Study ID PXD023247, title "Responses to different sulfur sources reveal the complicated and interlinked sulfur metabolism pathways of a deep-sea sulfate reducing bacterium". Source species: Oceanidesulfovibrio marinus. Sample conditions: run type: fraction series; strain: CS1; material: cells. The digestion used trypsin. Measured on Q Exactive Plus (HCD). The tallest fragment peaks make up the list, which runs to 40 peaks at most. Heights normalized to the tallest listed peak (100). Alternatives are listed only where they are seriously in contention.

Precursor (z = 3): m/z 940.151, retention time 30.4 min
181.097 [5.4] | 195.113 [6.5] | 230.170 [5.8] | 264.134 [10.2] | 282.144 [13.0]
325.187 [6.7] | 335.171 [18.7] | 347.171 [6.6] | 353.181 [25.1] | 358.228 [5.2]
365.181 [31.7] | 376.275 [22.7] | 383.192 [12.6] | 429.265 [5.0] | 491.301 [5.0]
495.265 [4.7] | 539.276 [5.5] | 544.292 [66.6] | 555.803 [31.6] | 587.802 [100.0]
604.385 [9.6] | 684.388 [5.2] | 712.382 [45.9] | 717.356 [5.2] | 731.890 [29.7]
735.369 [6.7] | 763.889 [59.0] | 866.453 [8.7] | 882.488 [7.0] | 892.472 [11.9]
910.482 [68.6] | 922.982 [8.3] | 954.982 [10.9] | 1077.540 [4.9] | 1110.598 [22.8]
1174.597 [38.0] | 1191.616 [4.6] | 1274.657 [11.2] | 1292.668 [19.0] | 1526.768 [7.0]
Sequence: [TMT6plex]-QADPAPTPPSTPPSAPPNM[Oxidation]DLDK[TMT6plex]
How sure: 99%
Formula: C117[13C]8H198N28[15N]2O41S; Theoretical neutral mass: 2817.4261 Da; Explained intensity: 89%; Stretches of unproven order: P4-A5, P6-T7, P8-S10, P12-A15, P17-N18, M19-D20
Peak annotations: internal PP at 195.113; cleaved tag at 230.170; internal PPS-H2O at 264.134; internal PPS at 282.144; internal PPSA at 353.181; b1+ at 358.228; y1+ at 376.275; internal TPPS at 383.192; b2+ at 429.265; y2+ at 491.301; y7++ at 539.276; b3+ at 544.292; y8-CH4SO++ at 555.803; y8++ at 587.802; y3+ at 604.385; a5+ at 684.388; b5+ at 712.382; y12-CH4SO++ at 731.890; y12++ at 763.889; y5+ at 866.453; a7+ at 882.488; b7-H2O+ at 892.472; b7+ at 910.482; y16-CH4SO++ at 922.982; y16++ at 954.982; y7+ at 1077.540; y8-CH4SO+ at 1110.598; y8+ at 1174.597; b10+ at 1191.616; b11-H2O+ at 1274.657; b11+ at 1292.668; y12+ at 1526.768